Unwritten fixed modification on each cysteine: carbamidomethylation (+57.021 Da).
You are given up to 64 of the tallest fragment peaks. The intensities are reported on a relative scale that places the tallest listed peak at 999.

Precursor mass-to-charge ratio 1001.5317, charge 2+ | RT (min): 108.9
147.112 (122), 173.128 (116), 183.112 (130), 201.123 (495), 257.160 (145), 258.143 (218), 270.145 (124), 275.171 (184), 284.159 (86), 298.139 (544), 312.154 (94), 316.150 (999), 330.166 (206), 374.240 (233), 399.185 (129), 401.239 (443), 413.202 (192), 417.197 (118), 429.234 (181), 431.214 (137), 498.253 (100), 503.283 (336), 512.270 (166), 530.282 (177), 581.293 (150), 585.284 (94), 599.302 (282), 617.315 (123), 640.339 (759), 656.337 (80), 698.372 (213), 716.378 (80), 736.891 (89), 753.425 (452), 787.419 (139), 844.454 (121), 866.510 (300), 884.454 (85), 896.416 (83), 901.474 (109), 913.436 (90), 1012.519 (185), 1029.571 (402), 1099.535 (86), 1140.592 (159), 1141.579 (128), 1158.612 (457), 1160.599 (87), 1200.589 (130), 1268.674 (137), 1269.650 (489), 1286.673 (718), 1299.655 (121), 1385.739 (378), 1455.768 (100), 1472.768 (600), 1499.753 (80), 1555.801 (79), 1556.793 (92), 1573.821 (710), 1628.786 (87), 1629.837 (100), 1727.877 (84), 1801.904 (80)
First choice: VTDITSVQEYLLHEVQK - firm
Elemental formula: C89H144N22O30
Monoisotopic mass: 2001.0419 Da
Bonds covered: 15 of 16
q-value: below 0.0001
Protein: DNA-directed RNA polymerase subunit beta' (rpoC, A0ABM5M3F4)
Residues: 1037-1053
Residues the ladder does not order: V1-T2
Peak identities:
147.112 122 y1
173.128 116 a2
183.112 130 b2-H2O
201.123 495 b2
257.160 145 y2-H2O
258.143 218 y2-NH3
270.145 124 n/a
275.171 184 y2
284.159 86 n/a
298.139 544 b3-H2O
312.154 94 int. TDI-H2O
316.150 999 b3
330.166 206 int. TDI
374.240 233 y3
399.185 129 n/a
401.239 443 a4
413.202 192 n/a
417.197 118 int. DITS
429.234 181 b4
431.214 137 int. TDIT
498.253 100 n/a
503.283 336 y4
512.270 166 b5-H2O
530.282 177 b5
581.293 150 n/a
585.284 94 n/a
599.302 282 b6-H2O
617.315 123 b6
640.339 759 y5
656.337 80 n/a
698.372 213 b7-H2O
716.378 80 b7
736.891 89 y12++
753.425 452 y6
787.419 139 y13++
844.454 121 n/a
866.510 300 y7
884.454 85 n/a
896.416 83 n/a
901.474 109 y15++
913.436 90 n/a
1012.519 185 n/a
1029.571 402 y8
1099.535 86 n/a
1140.592 159 y9-H2O
1141.579 128 y9-NH3
1158.612 457 y9
1160.599 87 n/a
1200.589 130 n/a
1268.674 137 y10-H2O
1269.650 489 y10-NH3
1286.673 718 y10
1299.655 121 n/a
1385.739 378 y11
1455.768 100 n/a
1472.768 600 y12
1499.753 80 b13
1555.801 79 y13-H2O
1556.793 92 y13-NH3
1573.821 710 y13
1628.786 87 n/a
1629.837 100 n/a
1727.877 84 b15
1801.904 80 n/a

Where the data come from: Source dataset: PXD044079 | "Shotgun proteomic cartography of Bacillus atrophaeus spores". Organism(s): Bacillus atrophaeus ATCC 9372. Proteins were subjected to digestion with trypsin. Instrument used: Q Exactive HF.